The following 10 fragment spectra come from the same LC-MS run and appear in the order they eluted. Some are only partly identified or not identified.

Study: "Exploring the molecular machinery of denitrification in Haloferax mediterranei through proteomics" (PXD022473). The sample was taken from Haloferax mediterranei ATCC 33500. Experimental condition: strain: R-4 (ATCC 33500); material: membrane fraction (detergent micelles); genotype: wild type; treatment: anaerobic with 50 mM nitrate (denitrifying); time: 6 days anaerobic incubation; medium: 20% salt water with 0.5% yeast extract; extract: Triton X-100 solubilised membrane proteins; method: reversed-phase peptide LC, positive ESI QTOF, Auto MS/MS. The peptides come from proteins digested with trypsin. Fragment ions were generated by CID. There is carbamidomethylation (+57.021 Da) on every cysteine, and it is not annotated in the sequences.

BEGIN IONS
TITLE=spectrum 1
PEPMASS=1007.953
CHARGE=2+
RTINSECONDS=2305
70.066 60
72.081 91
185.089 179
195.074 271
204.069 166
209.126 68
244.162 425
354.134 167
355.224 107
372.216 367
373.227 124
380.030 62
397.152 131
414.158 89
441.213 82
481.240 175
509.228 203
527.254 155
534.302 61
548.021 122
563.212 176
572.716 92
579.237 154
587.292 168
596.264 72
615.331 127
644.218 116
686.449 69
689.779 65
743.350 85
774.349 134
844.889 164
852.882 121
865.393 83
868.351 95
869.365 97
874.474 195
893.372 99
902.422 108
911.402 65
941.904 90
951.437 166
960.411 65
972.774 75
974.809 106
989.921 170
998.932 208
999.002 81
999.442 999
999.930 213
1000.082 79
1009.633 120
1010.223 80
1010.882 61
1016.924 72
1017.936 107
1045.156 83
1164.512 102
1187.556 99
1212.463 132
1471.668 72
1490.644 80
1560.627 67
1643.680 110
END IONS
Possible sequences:
  NPDSLSSQEAVSYQDQPK + a sodium ion in place of a proton (+21.982 Da) (site open) 0.40
Annotation: 244.16 (y2), 372.22 (y3), 865.39 (y7), 844.89 (y15^2+), 414.16 (b4), 527.25 (b5), 1643.68 (b15), 941.90 (y17-18^2+), 195.07 (b2-17), 509.23 (b5-18), 596.26 (b6-18), 998.93 (parent-18^2+), 999.44 (parent-17^2+), 70.07 (imm P), 72.08 (imm V)

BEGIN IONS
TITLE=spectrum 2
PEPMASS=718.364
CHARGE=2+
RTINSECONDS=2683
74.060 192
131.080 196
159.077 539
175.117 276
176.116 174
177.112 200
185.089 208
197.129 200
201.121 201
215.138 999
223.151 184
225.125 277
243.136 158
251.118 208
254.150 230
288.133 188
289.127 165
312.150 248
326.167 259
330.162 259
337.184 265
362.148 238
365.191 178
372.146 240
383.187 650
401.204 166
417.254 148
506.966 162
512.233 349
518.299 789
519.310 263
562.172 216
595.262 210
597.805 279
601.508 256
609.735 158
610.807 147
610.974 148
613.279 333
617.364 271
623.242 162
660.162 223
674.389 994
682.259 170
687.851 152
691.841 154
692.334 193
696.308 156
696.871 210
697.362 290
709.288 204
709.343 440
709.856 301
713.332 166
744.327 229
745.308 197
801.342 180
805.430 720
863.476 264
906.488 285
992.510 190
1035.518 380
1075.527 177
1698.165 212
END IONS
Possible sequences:
  ELSAETMGVTAK(carb)R 0.90
Annotation: 175.12 (y1), 417.25 (y3), 518.30 (y4), 617.36 (y5), 674.39 (y6), 805.43 (y7), 906.49 (y8), 1035.52 (y9), 243.14 (b2), 330.16 (b3), 401.20 (b4), 225.13 (b2-18), 312.15 (b3-18), 383.19 (b4-18), 512.23 (b5-18), 613.28 (b6-18), 744.33 (b7-18), 801.34 (b8-18), 215.14 (a2), 709.34 (parent-18^2+), 709.86 (parent-17^2+), 131.08 (int(SA-28)), 159.08 (int(SA)), 201.12 (int(LS)), 74.06 (imm T)

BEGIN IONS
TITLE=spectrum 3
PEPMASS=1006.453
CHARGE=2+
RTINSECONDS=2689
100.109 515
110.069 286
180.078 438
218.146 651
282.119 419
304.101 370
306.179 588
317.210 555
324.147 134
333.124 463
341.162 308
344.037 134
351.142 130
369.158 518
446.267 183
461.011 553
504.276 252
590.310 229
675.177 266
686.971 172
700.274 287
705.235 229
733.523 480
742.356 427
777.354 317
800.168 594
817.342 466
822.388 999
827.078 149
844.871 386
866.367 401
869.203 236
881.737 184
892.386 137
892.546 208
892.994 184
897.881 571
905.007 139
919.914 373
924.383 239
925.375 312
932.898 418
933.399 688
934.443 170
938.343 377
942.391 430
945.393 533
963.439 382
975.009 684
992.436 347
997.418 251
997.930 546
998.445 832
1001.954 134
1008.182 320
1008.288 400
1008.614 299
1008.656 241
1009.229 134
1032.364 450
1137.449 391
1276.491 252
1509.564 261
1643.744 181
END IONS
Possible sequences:
  GSHSPTLDFQNDTSGEVAK and a sodium ion in place of a proton (+21.982 Da), position not fixed by the fragments 0.35
Annotation: 218.15 (y2), 446.27 (y4), 590.31 (y6), 1643.74 (y15), 822.39 (y15^2+), 934.44 (y17^2+), 282.12 (b3), 369.16 (b4), 897.88 (b17^2+), 933.40 (b18^2+), 925.38 (y9-17), 351.14 (b4-18), 777.35 (b8-18), 924.38 (b18-18^2+), 997.93 (parent-17^2+), 110.07 (imm H)

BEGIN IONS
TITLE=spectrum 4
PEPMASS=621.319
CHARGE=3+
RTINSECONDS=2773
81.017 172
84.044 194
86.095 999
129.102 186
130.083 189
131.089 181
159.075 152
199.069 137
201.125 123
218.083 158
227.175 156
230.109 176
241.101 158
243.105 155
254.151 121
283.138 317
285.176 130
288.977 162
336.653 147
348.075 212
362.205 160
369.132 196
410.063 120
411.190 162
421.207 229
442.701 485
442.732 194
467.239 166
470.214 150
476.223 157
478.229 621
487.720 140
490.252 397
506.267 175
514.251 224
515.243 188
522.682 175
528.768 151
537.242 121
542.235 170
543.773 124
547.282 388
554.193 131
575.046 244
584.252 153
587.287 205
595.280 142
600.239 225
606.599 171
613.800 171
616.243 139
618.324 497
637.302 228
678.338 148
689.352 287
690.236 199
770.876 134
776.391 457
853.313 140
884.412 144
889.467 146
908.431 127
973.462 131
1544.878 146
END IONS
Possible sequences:
  DK(carb)LDSAQTAISAAGGANTK 0.35
Annotation: 362.21 (y3), 547.28 (y6), 618.32 (y7), 689.35 (y8), 776.39 (y9), 889.47 (y10), 515.24 (b4), 973.46 (b9), 543.77 (b10^2+), 587.29 (b11^2+), 129.10 (y1-18), 884.41 (b8-18), 442.70 (b8-18^2+), 478.23 (b9-18^2+), 613.80 (b12-18^2+), 678.34 (b14-17^2+), 84.04 (imm Q-17), 86.10 (imm L/I)

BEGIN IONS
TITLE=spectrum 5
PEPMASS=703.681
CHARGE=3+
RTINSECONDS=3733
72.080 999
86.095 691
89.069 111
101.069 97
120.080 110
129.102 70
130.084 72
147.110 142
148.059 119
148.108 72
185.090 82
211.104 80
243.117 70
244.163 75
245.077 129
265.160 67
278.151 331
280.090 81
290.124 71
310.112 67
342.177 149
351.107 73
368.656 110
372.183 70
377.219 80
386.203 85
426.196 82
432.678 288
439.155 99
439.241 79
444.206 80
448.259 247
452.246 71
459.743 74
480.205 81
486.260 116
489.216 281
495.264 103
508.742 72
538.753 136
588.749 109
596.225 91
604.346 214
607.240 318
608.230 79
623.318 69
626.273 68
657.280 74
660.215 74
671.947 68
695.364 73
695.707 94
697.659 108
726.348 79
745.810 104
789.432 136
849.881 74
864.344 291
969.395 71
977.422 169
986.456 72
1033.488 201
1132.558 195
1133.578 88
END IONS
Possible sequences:
  HN(deam)GEPAQEIVDEGQGVAVMK 0.90
Annotation: 147.11 (y1), 278.15 (y2), 377.22 (y3), 448.26 (y4), 604.35 (y6), 789.43 (y8), 459.74 (y9^2+), 1033.49 (y10), 1132.56 (y11), 623.32 (y12^2+), 986.46 (y19^2+), 310.11 (b3), 439.16 (b4), 607.24 (b6), 864.34 (b8), 432.68 (b8^2+), 977.42 (b9), 489.22 (b9^2+), 538.75 (b10^2+), 129.10 (y1-18), 130.08 (y1-17), 508.74 (y10-17^2+), 480.21 (b9-18^2+), 697.66 (parent-18^3+), 245.08 (int(DE)), 342.18 (int(GQGV)), 426.20 (int(EPAQ)), 72.08 (imm V), 86.10 (imm L/I), 101.07 (imm Q)

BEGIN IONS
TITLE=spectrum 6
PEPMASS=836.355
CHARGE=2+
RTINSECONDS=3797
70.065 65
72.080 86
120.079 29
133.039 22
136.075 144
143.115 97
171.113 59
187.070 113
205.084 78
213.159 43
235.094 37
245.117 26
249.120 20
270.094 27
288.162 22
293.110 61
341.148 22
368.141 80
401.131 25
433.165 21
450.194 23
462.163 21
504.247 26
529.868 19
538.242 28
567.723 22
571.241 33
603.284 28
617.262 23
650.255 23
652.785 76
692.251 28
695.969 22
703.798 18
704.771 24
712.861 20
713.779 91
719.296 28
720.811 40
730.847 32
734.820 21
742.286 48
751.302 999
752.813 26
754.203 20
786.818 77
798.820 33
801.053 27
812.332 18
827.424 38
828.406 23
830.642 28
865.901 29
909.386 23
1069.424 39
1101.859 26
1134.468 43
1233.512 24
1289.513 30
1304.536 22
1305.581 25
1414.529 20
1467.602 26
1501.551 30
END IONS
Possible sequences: unidentified

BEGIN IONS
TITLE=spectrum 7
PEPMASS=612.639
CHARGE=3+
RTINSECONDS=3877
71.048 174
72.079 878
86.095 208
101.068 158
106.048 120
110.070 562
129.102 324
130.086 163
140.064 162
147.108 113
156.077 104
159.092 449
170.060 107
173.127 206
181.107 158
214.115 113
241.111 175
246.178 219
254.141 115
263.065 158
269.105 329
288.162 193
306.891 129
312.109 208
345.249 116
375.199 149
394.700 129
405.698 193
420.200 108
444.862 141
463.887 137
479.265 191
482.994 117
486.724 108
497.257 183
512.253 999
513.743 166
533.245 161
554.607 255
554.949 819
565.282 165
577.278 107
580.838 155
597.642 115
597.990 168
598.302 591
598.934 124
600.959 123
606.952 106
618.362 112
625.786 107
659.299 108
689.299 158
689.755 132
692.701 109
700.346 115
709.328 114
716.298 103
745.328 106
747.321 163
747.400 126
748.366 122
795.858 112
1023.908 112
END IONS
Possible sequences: no peptide assigned

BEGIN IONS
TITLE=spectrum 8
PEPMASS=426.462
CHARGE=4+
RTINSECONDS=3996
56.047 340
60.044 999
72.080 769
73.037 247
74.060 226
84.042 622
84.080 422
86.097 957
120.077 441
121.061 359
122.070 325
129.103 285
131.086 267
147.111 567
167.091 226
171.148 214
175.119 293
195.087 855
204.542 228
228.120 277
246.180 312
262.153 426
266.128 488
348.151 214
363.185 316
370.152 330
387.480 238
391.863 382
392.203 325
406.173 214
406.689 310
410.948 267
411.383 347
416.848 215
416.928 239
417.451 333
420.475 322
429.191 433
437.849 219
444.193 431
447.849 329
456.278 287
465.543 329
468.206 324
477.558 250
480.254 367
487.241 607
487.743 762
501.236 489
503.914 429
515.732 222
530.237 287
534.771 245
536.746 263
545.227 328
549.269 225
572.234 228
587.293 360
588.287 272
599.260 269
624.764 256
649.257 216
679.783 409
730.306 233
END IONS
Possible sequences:
  GHAYTSLFIDSQVVK, carrying a potassium ion in place of a proton (+37.956 Da) at an undetermined site 0.90
Annotation: 147.11 (y1), 74.06 (y1^2+), 246.18 (y2), 487.24 (y8^2+), 587.29 (y10^2+), 549.27 (y14^3+), 195.09 (b2), 266.13 (b3), 429.19 (b4), 530.24 (b5), 679.78 (b12^2+), 129.10 (y1-18), 456.28 (y4-17), 534.77 (y9-18^2+), 599.26 (b6-18), 167.09 (a2), 60.04 (imm S), 72.08 (imm V), 84.08 (imm K-17), 86.10 (imm L/I)

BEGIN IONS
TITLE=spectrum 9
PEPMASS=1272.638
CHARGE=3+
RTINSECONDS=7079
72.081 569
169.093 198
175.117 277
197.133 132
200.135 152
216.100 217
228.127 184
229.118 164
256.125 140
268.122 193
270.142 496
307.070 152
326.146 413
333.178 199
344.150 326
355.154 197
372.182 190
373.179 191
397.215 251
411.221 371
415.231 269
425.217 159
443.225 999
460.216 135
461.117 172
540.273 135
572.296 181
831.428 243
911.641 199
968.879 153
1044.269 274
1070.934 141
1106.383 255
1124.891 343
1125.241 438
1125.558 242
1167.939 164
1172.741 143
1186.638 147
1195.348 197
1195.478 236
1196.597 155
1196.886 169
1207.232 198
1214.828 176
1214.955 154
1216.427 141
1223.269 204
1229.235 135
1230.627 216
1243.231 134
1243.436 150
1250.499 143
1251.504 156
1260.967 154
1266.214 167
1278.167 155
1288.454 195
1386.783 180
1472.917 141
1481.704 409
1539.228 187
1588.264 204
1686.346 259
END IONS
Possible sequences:
  AGVSGAPVVDDDDVVLGIISGTDIRPYLEVGESDEVR isolated at M+2 0.55
Annotation: 175.12 (y1), 831.43 (y14^2+), 1588.26 (y29^2+), 1686.35 (y31^2+), 372.18 (b5), 443.23 (b6), 540.27 (b7), 425.22 (b6-18), 200.14 (a3), 411.22 (int(PVVD)), 72.08 (imm V)

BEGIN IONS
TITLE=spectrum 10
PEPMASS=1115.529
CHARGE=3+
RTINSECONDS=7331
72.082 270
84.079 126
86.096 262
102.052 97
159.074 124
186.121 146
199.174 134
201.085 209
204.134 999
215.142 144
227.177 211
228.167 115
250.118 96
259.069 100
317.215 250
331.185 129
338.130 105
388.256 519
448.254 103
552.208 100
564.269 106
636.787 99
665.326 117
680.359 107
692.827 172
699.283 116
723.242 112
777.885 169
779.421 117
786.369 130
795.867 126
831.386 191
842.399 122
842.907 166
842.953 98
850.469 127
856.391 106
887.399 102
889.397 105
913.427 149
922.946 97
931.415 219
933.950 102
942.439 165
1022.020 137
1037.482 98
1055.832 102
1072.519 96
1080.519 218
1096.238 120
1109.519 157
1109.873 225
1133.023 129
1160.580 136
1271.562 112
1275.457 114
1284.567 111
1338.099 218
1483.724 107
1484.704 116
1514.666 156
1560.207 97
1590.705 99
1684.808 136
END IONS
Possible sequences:
  ILEEGEEARDELVAEAEDH(ox)IDDAVEYAIGK 0.70
Annotation: 204.13 (y2), 317.22 (y3), 388.26 (y4), 680.36 (y6), 779.42 (y7), 850.47 (y8), 1080.52 (y10), 1590.71 (y14), 795.87 (y14^2+), 831.39 (y15^2+), 931.42 (y17^2+), 1037.48 (y19^2+), 227.18 (b2), 1271.56 (b11), 692.83 (b12^2+), 1483.72 (b13), 777.89 (b14^2+), 842.40 (b15^2+), 942.44 (b17^2+), 1133.02 (b20^2+), 1514.67 (b27^2+), 186.12 (y4-17^2+), 665.33 (y12-17^2+), 887.40 (y16-17^2+), 933.95 (b17-17^2+), 1109.52 (parent-18^3+), 1109.87 (parent-17^3+), 201.09 (int(EA)), 72.08 (imm V), 84.08 (imm K-17), 86.10 (imm L/I), 842.91 (b15^2+ 13C)